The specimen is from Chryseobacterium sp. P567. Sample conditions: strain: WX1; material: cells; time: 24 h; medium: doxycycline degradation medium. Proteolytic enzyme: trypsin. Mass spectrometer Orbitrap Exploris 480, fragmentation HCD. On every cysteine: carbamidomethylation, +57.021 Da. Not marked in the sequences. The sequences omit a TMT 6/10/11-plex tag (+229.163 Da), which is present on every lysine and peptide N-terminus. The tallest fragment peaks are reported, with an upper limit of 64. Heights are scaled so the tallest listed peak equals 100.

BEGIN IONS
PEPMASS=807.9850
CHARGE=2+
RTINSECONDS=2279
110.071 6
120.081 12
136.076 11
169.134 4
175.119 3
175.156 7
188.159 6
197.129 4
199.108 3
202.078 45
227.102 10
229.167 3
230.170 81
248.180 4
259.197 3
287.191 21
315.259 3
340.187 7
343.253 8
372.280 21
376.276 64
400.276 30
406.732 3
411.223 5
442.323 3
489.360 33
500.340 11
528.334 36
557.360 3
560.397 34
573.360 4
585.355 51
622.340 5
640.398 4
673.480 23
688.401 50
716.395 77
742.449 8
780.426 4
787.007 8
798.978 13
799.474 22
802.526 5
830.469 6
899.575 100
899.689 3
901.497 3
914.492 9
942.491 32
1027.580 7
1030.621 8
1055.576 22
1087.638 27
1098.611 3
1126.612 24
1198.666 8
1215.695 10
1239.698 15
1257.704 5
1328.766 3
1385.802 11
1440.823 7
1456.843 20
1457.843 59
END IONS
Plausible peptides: {"GLQGMPEIALK": "near certain, 99%"}
Modified residues: only the fixed ones
Molecular formula: C67[13C]8H129N15[15N]2O19S
Theoretical neutral mass: 1613.9580 Da
Precursor mass error: -1.6 ppm
Explained intensity: 76%
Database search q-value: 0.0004
Measured neutral mass: 1613.955 Da
Peak identities: y6+ = 899.58, intact tag = 230.17, b5+ = 716.40, y1+ = 376.28, b4+ = 585.36, a5+ = 688.40, b3+ = 528.33, y3+ = 560.40, y2+ = 489.36, b7+ = 942.49, b2+ = 400.28, y8+ = 1087.64, b9+ = 1126.61, y4+ = 673.48, b8+ = 1055.58, p-NH3++ = 799.47, b1+ = 287.19, a2+ = 372.28, b10+ = 1239.70, p-H2O++ = 798.98, a3+ = 500.34, y9+ = 1215.70, int. PE = 227.10, a7+ = 914.49, y9-NH3+ = 1198.67, y7+ = 1030.62, int. PEI = 340.19, a8+ = 1027.58, y5+ = 802.53, int. PEIA = 411.22, a1+ = 259.20, a9+ = 1098.61, a4+ = 557.36, int. PE-CO = 199.11